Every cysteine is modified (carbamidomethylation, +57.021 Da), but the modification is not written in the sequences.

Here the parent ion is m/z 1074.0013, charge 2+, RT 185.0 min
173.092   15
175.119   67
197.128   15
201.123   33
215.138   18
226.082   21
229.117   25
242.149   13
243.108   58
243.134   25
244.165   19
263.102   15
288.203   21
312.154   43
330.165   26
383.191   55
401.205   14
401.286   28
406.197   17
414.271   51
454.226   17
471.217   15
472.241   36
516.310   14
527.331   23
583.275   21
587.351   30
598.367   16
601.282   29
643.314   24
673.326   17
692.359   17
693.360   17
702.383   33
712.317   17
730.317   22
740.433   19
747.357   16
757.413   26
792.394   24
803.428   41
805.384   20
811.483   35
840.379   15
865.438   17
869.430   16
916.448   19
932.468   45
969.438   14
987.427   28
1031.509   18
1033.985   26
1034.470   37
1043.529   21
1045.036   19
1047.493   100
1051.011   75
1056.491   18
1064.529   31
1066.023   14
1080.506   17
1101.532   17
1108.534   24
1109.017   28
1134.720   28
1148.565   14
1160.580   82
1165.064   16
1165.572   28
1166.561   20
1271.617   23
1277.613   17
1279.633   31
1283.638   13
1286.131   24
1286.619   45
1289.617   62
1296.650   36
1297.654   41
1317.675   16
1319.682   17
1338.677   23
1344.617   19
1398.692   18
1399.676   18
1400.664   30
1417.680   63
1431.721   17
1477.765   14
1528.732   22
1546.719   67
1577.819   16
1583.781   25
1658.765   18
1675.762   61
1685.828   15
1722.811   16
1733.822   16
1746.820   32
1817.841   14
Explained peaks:
m/z 1047.493: y9
m/z 1160.580: y10
m/z 1546.719: y13
m/z 175.119: y1
m/z 1417.680: y12
m/z 1289.617: y11
m/z 1675.762: y14
m/z 383.191: b4-H2O
m/z 932.468: y8
m/z 312.154: b3-H2O
m/z 803.428: y7
m/z 472.241: b5
m/z 702.383: y6
m/z 201.123: a2
m/z 1400.664: y12-NH3
m/z 587.351: y5
m/z 601.282: b6
m/z 987.427: b9
m/z 401.286: y3
m/z 330.165: b3
m/z 243.134: int. EL
m/z 229.117: b2
m/z 1271.617: y11-H2O
m/z 730.317: b7
m/z 288.203: y2
m/z 583.275: b6-H2O
m/z 215.138: int. LT
m/z 1399.676: y12-H2O
m/z 454.226: b5-H2O
m/z 712.317: b7-H2O
m/z 840.379: b8-H2O
m/z 197.128: int. LT-H2O
m/z 173.092: int. TA
m/z 1817.841: y16
m/z 516.310: y4
m/z 401.205: b4
Best hit: DLTAAEEQELDETDADLLR
Reliability: 0.99
Formula: C88H143N23O39 | Theoretical neutral mass: 2145.9914 Da | Explained intensity: 46% | Cleavages seen: 17 of 18 | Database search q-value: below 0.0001 | Observed mass: 2145.988 Da | Order not shown by the fragments: D1-L2

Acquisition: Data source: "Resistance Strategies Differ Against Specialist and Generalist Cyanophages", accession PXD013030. Conditions of this sample: organism: Synechococcus; treatment: cyanophage infection. The peptides result from digestion with trypsin. Instrument = Q Exactive; fragmentation = HCD.